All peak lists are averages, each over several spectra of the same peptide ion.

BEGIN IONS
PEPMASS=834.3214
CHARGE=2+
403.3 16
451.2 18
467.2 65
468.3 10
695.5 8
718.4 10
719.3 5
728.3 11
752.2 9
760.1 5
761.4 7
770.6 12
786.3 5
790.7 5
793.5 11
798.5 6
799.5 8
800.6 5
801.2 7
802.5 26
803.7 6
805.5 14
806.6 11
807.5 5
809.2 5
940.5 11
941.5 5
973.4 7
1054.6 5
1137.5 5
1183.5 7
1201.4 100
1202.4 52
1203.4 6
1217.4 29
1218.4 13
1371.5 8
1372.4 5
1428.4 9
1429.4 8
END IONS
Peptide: APAGPPGM[+15.9949]GGMGGM[+15.9949]PGM[+15.9949]M[+15.9949] 0.70; APAGPPGMGGM[+15.9949]GGM[+15.9949]PGM[+15.9949]M[+15.9949] 0.15
Positional isomers that this scan does not fully resolve.
From protein: Heat shock protein 60, mitochondrial (hsp60, Q09864)
Protein positions: 565-582
Organism: Schizosaccharomyces pombe
Fragment matches for the leading candidate: y4 467.2, y7 +GGM[+15.9949] 728.3, y10 +GGM 973.4, y14 1371.5, y15 +G 1428.4, b8 695.5, b9 +G 752.2, b10 +G 809.2, b11 +M 940.5, b13 +GG 1054.6, b14 +M[+15.9949] 1201.4, b14-H2O 1183.5, y4 13C 468.3, b11 13C 941.5, b14 13C 1202.4, y14 13C 1372.4, y15 13C 1429.4

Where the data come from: Species: Schizosaccharomyces pombe. The fragmentation method was CID. Fragment tolerance: 0.5 m/z.